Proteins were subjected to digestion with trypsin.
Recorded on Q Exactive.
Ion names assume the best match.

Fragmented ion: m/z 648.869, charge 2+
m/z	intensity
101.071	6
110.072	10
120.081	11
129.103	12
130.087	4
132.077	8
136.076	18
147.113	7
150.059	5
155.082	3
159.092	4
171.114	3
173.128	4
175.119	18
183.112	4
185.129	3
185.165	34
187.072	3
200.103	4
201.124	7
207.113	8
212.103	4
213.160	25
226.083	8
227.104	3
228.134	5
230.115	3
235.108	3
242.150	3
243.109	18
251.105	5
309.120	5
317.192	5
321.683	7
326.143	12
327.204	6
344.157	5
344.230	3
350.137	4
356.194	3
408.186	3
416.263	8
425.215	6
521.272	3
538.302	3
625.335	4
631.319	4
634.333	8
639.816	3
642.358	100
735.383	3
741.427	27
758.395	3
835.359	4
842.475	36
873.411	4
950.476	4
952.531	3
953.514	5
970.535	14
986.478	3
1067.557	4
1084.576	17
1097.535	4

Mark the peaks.
- y1+, 175.119
- y3+, 317.192
- y4+, 416.263
- y6+, 642.358
- y6++, 321.683
- y7+, 741.427
- y8+, 842.475
- y9+, 970.535
- y10+, 1084.576
- b2+, 213.160
- b3+, 327.204
- y6-NH3+, 625.335
- y9-H2O+, 952.531
- y9-NH3+, 953.514
- y10-NH3+, 1067.557
- b5-H2O+, 538.302
- a2+, 185.165
- int VA, 171.114
- int TV-CO, 173.128
- int TV-H2O, 183.112
- int TV, 201.124
- int QT-H2O, 212.103
- int PE, 227.104
- int LN, 228.134
- int QT, 230.115
- int VAA, 242.150
- int NQ, 243.109
- int NQT, 344.157
- int LNQ, 356.194
- immonium Q, 101.071

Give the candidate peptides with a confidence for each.
VLNQTVPEVAAR, firm

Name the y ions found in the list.
y1, y3, y4, y6, y7, y8, y9 and y10.

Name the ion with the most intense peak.
m/z 642.358 is assigned as y6+, that is, the last 6 residues (PEVAAR), charge 1+.